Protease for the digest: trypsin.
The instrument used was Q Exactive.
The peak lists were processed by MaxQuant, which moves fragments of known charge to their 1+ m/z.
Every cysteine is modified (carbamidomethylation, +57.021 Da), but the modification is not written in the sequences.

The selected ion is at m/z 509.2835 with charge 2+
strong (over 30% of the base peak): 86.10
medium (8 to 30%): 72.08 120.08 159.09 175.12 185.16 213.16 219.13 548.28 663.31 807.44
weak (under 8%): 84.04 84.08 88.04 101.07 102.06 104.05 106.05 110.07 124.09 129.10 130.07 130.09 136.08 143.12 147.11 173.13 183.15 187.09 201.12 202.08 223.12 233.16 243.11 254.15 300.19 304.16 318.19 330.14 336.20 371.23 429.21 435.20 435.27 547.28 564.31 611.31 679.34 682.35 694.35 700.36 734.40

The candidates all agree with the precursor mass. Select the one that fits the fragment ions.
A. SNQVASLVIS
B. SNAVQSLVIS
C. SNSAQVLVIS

Candidate A. The number of matched b and y ions is 6 for A, 4 for B and 4 for C.

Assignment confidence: confident, 99%
Identified fragments: 72.08 -> imm. V, 84.04 -> imm. Q-NH3, 86.10 -> imm. L/I, 88.04 -> y1-H2O, 101.07 -> imm. Q, 106.05 -> y1, 185.16 -> int. LV-CO, 201.12 -> y2-H2O, 202.08 -> b2, 213.16 -> int. LV, 219.13 -> y2, 243.11 -> int. NQ, 300.19 -> y3-H2O, 330.14 -> b3, 371.23 -> int. VASL, 429.21 -> b4, 682.35 -> b7-H2O, 700.36 -> b7